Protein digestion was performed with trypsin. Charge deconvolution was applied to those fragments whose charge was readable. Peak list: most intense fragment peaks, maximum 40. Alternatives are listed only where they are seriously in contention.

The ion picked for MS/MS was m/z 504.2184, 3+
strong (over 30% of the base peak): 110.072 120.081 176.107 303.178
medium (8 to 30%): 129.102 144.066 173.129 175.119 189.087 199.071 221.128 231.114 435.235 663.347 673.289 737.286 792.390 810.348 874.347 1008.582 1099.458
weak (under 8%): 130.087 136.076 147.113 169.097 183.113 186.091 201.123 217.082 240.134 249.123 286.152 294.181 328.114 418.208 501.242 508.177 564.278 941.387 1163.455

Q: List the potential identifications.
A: FTVSAMHGDM[Oxidation]DQR [0.99]

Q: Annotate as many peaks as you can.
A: 120.081 (Imm-F) | 303.178 (y2) | 110.072 (Imm-H) | 221.128 (a2) | 810.348 (y7-CH4SO) | 874.347 (y7) | 673.289 (y12-H2O++) | 173.129 (int TV-CO) | 175.119 (y1) | 737.286 (y6) | 1099.458 (y10-CH4SO) | 231.114 (b2-H2O) | 249.123 (b2) | 1163.455 (y10) | 941.387 (y8-CH4SO) | 201.123 (int TV) | 286.152 (y2-NH3) | 501.242 (y4-CH4SO) | 183.113 (int TV-H2O) | 418.208 (y3)